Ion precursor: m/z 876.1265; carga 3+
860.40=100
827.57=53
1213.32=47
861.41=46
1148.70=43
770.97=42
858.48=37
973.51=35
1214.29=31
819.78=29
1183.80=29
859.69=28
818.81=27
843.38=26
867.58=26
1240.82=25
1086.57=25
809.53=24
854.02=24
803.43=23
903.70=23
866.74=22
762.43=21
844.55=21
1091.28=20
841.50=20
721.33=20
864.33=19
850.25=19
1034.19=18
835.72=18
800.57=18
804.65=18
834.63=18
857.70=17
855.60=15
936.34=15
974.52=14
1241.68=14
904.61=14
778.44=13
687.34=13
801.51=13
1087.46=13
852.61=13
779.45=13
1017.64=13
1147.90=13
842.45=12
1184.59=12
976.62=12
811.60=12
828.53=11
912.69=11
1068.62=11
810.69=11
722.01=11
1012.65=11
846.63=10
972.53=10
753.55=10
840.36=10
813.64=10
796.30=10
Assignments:
803.43: y7
860.40: y8 +G
973.51: y9 +L
1086.57: y10 +L
721.33: b13++
770.97: b14++ +V
827.57: b15++ +L
912.69: b17++ +LG
1034.19: b19++ +NE
1183.80: b22++ +DLA
1240.82: b23++ +N
843.38: y8-NH3
1068.62: y10-H2O
861.41: y8 iso1
974.52: y9 iso1
1087.46: y10 iso1
Best candidate: ISAVSEKEC(cam)PLNLVLLGNEDLANK
P(correct): 0.99
PTMs: carbamidomethylation on C9 | Molecular formula: C113H192N30O39S | Precursor mass error: -4.1 ppm | Matched intensity: 36% | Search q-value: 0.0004 | Order not fixed by the main ion series: I1-L13, N18-E19, D20-A22

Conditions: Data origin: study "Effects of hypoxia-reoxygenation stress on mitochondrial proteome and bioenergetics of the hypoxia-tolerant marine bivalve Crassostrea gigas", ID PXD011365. Sample source (organism): Magallana gigas. Recorded for this sample: material: gill mitochondria; extract: phosphoprotein-enriched mitochondrial proteins. Digested with trypsin. Fragment tolerance: 0.5 m/z.